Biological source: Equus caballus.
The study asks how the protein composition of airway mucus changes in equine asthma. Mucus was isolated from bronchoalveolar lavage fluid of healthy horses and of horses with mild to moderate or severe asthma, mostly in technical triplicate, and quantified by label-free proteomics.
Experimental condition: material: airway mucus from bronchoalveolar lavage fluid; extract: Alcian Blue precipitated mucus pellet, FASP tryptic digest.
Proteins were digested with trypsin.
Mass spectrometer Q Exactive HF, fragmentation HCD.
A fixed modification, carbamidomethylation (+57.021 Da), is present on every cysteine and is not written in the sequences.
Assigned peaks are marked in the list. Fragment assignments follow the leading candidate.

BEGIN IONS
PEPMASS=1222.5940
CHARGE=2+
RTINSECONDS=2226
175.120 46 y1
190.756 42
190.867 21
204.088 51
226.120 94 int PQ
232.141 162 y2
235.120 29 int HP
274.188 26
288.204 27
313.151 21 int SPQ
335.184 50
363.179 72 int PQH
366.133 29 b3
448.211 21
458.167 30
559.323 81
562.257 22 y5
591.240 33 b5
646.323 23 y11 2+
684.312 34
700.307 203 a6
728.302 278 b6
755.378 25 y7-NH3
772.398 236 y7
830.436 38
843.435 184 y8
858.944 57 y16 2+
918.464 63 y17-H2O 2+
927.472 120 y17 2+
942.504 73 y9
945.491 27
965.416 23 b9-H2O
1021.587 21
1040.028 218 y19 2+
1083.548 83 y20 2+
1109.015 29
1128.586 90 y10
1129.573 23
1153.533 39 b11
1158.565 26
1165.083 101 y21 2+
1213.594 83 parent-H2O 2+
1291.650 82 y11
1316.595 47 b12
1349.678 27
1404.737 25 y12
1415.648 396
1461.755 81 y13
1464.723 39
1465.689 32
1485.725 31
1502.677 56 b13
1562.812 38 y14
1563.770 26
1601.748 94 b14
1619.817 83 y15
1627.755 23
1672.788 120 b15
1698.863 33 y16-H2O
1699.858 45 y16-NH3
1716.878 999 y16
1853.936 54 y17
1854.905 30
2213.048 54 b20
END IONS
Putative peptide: DYSPQHPGTGLYWVAPLNTDGR
Confidence in the match: 99%
Mods: none
Error: +7.3 ppm
Explained intensity: 79%
Bond coverage: 17 of 21
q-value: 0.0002
Protein: Olfactomedin 4 (OLFM4, F7DPZ6)
Neutral mass: 2443.173 Da
Residues whose order the peaks leave open: P4-Q5, P16-L17, N18-D20